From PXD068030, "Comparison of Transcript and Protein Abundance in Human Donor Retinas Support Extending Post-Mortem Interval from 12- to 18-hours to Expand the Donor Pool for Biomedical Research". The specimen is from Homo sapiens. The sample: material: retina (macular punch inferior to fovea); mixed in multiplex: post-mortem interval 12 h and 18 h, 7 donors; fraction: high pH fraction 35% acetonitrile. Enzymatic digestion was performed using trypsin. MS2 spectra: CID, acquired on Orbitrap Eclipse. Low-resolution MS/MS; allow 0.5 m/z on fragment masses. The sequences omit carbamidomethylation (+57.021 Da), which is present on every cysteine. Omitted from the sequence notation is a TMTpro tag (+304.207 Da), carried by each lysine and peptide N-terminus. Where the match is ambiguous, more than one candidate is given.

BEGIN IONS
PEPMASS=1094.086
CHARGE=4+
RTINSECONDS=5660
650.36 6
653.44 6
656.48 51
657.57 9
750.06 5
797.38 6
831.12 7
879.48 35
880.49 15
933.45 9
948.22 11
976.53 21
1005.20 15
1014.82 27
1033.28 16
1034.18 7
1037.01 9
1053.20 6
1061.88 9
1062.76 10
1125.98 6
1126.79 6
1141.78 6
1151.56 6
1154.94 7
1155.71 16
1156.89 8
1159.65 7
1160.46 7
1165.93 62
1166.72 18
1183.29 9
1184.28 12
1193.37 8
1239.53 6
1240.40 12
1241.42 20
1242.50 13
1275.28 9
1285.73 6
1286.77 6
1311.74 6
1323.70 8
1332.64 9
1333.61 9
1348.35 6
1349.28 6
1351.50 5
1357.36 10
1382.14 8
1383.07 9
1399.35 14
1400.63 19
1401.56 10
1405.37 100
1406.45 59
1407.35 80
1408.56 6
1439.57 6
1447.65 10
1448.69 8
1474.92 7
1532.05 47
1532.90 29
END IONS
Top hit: TLMFGSYLDDEKNWGLSFYADKPETTK
Conf.: 99%
Not ruled out: none
Mods: only the fixed ones
Theoretical neutral mass: 4372.3084 Da
Share of listed intensity explained: 45%
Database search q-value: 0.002
Neutral mass: 4372.315 Da
Residues the ladder does not order: L2-M3, G5-D9, G15-L16, S17-F18, Y19-D21, P23-E24, T25-K27
Peaks accounted for: 653.44 [y3] | 879.48 [y5] | 1311.74 [y6] | 656.48 [y6 2+] | 831.12 [y9 2+] | 948.22 [y11 2+] | 1033.28 [y13 2+] | 1125.98 [y14 2+] | 1183.29 [y15 2+] | 1399.35 [y16 2+] | 933.45 [y16 3+] | 976.53 [y17 3+] | 1014.82 [y18 3+] | 1323.70 [y26 3+] | 650.36 [b3] | 797.38 [b4] | 1332.64 [b9] | 1447.65 [b10] | 1005.20 [b12 2+] | 1061.88 [b13 2+] | 1240.40 [b16 2+] | 1357.36 [b18 2+] | 1532.05 [b21 2+] | 1165.93 [b22 3+] | 1348.35 [b18-H2O 2+] | 880.49 [y5 iso1] | 1333.61 [b9 iso1] | 1448.69 [b10 iso1]